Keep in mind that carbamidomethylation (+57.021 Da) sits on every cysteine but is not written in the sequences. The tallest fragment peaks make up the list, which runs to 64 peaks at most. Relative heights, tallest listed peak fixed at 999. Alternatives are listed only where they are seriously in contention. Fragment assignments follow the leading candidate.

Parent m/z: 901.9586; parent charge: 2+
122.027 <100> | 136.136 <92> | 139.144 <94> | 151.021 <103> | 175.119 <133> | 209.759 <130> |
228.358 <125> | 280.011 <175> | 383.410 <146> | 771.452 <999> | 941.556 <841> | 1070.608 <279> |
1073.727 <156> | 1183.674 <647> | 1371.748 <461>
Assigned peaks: 175.119: y1 +R, 771.452: y6, 941.556: y8 +GL, 1070.608: y9 +E, 1183.674: y10 +L, 1371.748: y12 +GM
Proposed sequence: NSETGMLEGLPLSWLR (prob. 0.90)
PTMs: none
Theoretical neutral mass: 1801.9033 Da
Backbone bonds with an ion: 6 of 15
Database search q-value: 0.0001
Protein match: non-specific serine/threonine protein kinase (LOC113505822, A0A7E5WUE4)
Protein positions: 44-59
Organism: Trichoplusia ni
Residues whose order the peaks leave open: N1-T4, G5-M6, G9-L10, P11-L15

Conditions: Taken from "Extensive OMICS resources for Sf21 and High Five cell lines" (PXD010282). The study's record names Spodoptera frugiperda and Trichoplusia ni. Recorded for this sample: strain: High Five; material: cells; extract: tryptic peptides, high pH reversed-phase prefractionated; method: MaxQuant Andromeda peak list, HCD FTMS. The proteins had been digested by trypsin. Where isotope peaks gave a fragment's charge, it was converted to its singly charged m/z.